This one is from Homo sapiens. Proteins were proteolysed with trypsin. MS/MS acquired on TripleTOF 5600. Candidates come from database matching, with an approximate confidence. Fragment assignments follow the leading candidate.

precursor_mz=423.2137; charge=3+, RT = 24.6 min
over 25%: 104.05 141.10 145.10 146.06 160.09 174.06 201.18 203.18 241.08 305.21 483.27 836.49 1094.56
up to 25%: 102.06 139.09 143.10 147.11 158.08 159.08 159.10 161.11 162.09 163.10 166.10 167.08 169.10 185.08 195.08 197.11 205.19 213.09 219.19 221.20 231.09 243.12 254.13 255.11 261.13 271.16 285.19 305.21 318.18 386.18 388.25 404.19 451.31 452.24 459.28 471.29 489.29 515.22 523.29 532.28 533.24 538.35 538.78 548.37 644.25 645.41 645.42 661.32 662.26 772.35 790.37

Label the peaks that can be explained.
- Imm-E, 102.06
- Imm-M, 104.05
- a1+, 146.06
- b1+, 174.06
- intact tag, 305.21
- y1+, 451.31
- y6++, 483.27
- y7-H2O++, 538.78
- y5+, 836.49
- y7+, 1094.56

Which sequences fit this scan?
(ac)-MEEGGRDK(itraq8) 0.98

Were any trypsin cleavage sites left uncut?
The number of missed sites is 1: after R6.